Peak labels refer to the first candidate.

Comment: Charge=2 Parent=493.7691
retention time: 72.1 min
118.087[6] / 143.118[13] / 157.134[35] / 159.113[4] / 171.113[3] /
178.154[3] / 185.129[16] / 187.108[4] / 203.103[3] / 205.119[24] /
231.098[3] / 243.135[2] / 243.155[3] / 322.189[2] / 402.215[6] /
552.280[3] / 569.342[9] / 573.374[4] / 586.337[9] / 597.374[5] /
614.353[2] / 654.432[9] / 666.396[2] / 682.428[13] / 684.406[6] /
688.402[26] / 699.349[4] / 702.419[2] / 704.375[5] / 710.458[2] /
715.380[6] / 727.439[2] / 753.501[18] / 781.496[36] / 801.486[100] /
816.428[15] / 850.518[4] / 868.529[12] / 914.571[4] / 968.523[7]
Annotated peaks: y1 118.09 | y3 402.22 | y5 586.34 | y6 715.38 | y7 816.43 | b2 171.11 | b7-H2O 704.38 | a2 143.12
Peptide matches:
#1 GLTEALHFV (confidence 90%)
Elemental formula: C46H71N11O13; Share of listed intensity explained: 14%; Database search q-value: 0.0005; Protein's organism: Homo sapiens; Stretches of unproven order: G1-L2, A5-L6, H7-F8
Probably mixed in: ALLDRIVSV (2+, m/z 493.31): b2 185.13 | y2 205.12 | b5 569.34 | y5 573.37 | b6 682.43 | y6 688.40 | b7 781.50 | y7 801.49 | b8 868.53 | y8 914.57

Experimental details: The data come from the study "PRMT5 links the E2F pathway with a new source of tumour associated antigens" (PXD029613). The sample originates from Homo sapiens. The sample: strain: HCT116; material: colon cancer cells. The samples were not digested with a protease. The experiment used Orbitrap Fusion Lumos as its mass spectrometer.